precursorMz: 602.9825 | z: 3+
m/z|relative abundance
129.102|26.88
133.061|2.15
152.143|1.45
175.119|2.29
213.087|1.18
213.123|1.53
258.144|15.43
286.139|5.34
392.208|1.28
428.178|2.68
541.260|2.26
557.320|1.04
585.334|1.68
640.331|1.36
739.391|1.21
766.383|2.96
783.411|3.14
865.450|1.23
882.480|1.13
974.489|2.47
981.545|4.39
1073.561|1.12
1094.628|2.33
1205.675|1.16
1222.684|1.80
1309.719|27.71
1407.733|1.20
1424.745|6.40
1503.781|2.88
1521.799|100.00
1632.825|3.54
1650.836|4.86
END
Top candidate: VE(cam)PDSQIVVPERPER (prob. 45%); else (cam)-VEPDSQIVVPERPER (prob. 40%)
The doubt is over which residue is modified.
From protein: Polysaccharide export protein (Fjoh_0353, A5FN31)
Position in protein: 789-803
Measured neutral mass: 1805.926 Da
What each peak is for the leading candidate:
| m/z | ion |
|---|---|
| 175.12 | y1 |
| 213.09 | int(PD) |
| 258.14 | a2 |
| 286.14 | b2 |
| 392.21 | y6(2+) |
| 428.18 | int(PDSQ) |
| 541.26 | int(PDSQI) |
| 557.32 | y4 |
| 640.33 | int(PDSQIV) |
| 766.38 | y6-NH3 |
| 783.41 | y6 |
| 865.45 | y7-NH3 |
| 882.48 | y7 |
| 981.55 | y8 |
| 1094.63 | y9 |
| 1222.68 | y10 |
| 1309.72 | y11 |
| 1424.75 | y12 |
| 1503.78 | b13 |
| 1521.80 | y13 |
| 1632.83 | b14 |

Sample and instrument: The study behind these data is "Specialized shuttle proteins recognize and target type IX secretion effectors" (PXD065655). Taxonomy: Flavobacterium johnsoniae. Recorded for this sample: strain: CJ1827 (streptomycin-resistant derivative of ATCC 17061); material: cell lysate; medium: Casitone Yeast Extract (CYE); extract: anti-GFP co-immunoprecipitation after DSSO cross-linking. Digestion protease: trypsin. Acquisition was done on Q Exactive Plus. The peak lists were processed by MaxQuant, which moves fragments of known charge to their 1+ m/z.